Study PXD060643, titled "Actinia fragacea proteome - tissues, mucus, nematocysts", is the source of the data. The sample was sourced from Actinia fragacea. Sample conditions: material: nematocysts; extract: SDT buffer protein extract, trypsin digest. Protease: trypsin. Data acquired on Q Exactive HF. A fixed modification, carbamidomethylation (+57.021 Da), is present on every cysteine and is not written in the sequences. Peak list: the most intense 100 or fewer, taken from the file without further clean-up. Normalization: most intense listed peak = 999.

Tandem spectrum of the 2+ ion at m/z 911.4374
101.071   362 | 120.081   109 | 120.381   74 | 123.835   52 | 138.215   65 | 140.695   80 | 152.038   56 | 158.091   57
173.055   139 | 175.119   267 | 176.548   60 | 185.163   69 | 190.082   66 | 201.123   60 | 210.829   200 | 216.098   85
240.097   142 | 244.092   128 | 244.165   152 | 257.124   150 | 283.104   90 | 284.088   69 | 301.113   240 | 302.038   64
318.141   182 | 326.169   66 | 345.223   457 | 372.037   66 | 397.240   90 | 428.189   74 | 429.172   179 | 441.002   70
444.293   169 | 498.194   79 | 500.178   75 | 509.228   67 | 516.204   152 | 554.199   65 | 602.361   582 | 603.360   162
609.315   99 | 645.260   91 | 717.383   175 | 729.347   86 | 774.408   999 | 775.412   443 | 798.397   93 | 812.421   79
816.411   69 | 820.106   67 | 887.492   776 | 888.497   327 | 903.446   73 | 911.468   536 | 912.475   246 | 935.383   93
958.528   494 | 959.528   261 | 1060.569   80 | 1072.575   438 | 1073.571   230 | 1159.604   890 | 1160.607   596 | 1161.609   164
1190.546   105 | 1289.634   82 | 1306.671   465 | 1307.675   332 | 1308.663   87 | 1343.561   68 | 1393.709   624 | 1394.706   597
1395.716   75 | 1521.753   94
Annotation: 774.408 = y8; 1159.604 = y12; 887.492 = y9; 1393.709 = y14; 1394.706 = y14 13C; 1160.607 = y12 13C; 602.361 = y6; 958.528 = y10; 1306.671 = y13; 345.223 = y3; 775.412 = y8 13C; 1072.575 = y11; 101.071 = imm Q; 1307.675 = y13 13C; 888.497 = y9 13C; 175.119 = y1; 959.528 = y10 13C; 301.113 = b3; 1073.571 = y11 13C; 429.172 = b4; 717.383 = y7; 444.293 = y4; 1161.609 = y12 13C2; 603.360 = y6 13C; 516.204 = b5; 257.124 = QQ internal; 173.055 = b2; 244.092 = DQ internal; 120.081 = imm F; 1521.753 = y15; 935.383 = b9; 645.260 = b6-H2O; 283.104 = b3-H2O; 216.098 = QS internal; 1289.634 = y13-NH3; 498.194 = b5-H2O; 1395.716 = y14 13C2; 816.411 = y16-H2O(2+); 284.088 = b3-NH3; 158.091 = y1-NH3
Proposed peptide: GDQQSFSNALGDSAVGIR 99%
Chemical formula: C75H120N24O29
Intensity explained: 77%
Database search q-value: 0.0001
From protein: Ras GTPase-activating-like protein IQGAP1 isoform X1 (LOC116297454, A0A6P8IA18)
Measured neutral mass: 1820.860 Da
Order not fixed by the main ion series: G1-D2, S13-A14, G16-I17